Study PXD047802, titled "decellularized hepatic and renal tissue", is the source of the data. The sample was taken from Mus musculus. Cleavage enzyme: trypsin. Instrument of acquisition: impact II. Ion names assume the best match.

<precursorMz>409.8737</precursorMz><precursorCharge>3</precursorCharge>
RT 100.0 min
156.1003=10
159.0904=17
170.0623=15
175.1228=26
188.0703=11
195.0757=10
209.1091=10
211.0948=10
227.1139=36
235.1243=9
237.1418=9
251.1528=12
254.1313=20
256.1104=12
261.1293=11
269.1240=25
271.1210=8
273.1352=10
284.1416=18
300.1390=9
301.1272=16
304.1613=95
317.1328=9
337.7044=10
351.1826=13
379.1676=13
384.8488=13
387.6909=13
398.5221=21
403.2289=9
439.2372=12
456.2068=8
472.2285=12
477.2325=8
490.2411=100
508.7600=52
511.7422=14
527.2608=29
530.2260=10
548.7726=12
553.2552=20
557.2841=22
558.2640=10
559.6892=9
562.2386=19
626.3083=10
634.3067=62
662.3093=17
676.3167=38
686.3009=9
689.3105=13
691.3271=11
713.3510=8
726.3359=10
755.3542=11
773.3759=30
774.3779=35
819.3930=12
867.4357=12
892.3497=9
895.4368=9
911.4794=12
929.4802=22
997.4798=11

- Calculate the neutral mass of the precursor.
  1226.599 Da, obtained as 3 × (m/z − 1.00728).

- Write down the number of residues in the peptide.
  The peptide has 9 residues.

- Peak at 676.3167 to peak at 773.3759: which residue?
  Gap: 97.0592 | Match: proline (P) | Residue mass: 97.0528

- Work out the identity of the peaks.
  304.1613 y2, 490.2411 y3, 676.3167 y4, 773.3759 y5, 929.4802 y6, 508.7600 y7++, 557.2841 y8++, 472.2285 y3-H2O, 755.3542 y5-H2O, 911.4794 y6-H2O, 548.7726 y8-NH3++, 195.0757 b2-NH3, 159.0904 immonium W

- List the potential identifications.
  #1 NPSRPWWER 99%

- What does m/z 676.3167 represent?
  Identity of m/z 676.3167: y4 - the last 4 residues (WWER), charge 1+.

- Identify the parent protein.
  Pancreatic alpha-amylase 2a5 (Amy2a5, P00688), residues 68 to 76 (shared; other genes: 3).